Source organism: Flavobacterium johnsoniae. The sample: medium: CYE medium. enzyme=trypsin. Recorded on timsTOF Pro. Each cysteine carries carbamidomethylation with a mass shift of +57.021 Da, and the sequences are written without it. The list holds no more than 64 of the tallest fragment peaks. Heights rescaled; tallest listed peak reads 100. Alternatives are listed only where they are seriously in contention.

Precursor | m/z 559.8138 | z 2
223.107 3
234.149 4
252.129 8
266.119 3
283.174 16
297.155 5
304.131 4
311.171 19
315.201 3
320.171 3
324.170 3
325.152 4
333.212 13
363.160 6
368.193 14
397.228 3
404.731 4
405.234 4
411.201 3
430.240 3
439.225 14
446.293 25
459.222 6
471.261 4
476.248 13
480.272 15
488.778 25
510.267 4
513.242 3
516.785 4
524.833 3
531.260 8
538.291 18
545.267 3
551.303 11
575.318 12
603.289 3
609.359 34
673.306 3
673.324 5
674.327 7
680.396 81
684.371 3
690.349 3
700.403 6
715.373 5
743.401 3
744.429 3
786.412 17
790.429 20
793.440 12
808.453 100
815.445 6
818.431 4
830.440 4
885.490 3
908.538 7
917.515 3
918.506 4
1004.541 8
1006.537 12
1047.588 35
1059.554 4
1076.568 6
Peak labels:
  234.149 y2 +SK
  333.212 y3 +V
  446.293 y4 +L
  609.359 y5 +Y
  680.396 y6 +A
  808.453 y7 +Q
  404.731 y7^2
  488.778 y9^2 +S[Dehydrated]V
  1047.588 y10 +A
  311.171 b4
  439.225 b5 +Q
  510.267 b6 +A
  673.324 b7 +Y
  786.412 b8 +L
  885.490 b9 +V
  315.201 y3-H2O
  283.174 a4
  551.303 precursor-NH3^2
  297.155 internal S[Dehydrated]VQ
  368.193 internal AS[Dehydrated]VQ
  476.248 internal QAYL
  405.234 y7^2 iso1
Likeliest peptide: AAS[Dehydrated]VQAYLVSK, probability 85%; or another sequence or form, probability 15%
Molecular formula: C51H83N13O15
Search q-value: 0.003